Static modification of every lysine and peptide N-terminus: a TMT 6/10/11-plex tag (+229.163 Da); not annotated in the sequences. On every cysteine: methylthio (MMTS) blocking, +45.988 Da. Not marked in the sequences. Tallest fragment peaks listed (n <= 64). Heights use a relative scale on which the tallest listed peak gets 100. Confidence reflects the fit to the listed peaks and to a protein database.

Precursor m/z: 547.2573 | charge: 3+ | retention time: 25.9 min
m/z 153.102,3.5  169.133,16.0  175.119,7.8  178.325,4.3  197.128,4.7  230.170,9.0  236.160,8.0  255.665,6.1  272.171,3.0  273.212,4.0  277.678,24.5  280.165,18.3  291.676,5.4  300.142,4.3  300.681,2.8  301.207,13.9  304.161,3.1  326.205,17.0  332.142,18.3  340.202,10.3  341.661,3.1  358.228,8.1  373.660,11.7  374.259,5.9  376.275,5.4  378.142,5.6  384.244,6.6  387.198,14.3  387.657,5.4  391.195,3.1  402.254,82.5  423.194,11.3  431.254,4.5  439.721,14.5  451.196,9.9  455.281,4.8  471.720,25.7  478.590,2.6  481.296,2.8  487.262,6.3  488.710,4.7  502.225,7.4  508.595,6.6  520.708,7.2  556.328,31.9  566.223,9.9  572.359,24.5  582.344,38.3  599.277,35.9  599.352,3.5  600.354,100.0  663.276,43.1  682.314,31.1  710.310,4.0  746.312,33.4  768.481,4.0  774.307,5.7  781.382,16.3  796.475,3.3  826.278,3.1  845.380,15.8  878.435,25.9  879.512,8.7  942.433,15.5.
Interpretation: ATPTPVT(+79.97)PDM(+15.99)ER (firm)
Modifications: phosphorylation on T7 and oxidation on M10 | Molecular formula: C63[13C]4H112N16[15N]O26PS | Intensity explained: 68% | Bond coverage: 9 of 11 | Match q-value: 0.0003 | Organism: Mus musculus | Observed mass: 1638.750 Da | Stretches of unproven order: P3-T4, P5-V6
Ions assigned:
y1	175.119
y2	304.161
y3	451.196
y4	566.223
y5	663.276
y5^2	332.142
y8^2	520.708
b1	301.207
b2	402.254
b4	600.354
b6	796.475
y3-CH4SO	387.198
y4-CH4SO	502.225
y5-CH4SO	599.277
y5-CH4SO^2	300.142
y6-H3PO4	746.312
y6-H2O	826.278
y6-H3PO4^2	373.660
y7-H3PO4	845.380
y7-H3PO4^2	423.194
y8-H3PO4	942.433
y8-H3PO4^2	471.720
y8-CH4SO^2	488.710
b2-H2O	384.244
b3-H2O	481.296
b4-H2O	582.344
b7-H3PO4	879.512
a1	273.212
a2	374.259
a4	572.359
a6	768.481
PV-CO internal	169.133
PV internal	197.128
PVT(+79.97) internal	378.142
whole tag	230.170

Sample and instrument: The specimen is from Mus musculus. Experimental condition: strain: C57BL/6J; material: quadriceps muscle; extract: TiO2 phosphopeptide enrichment (acetyl-lysine flow-through); sex: female; mixed groups: young, aged, aged + Corylin, pooled reference. For digestion, trypsin was used. Instrument: Orbitrap Fusion Lumos.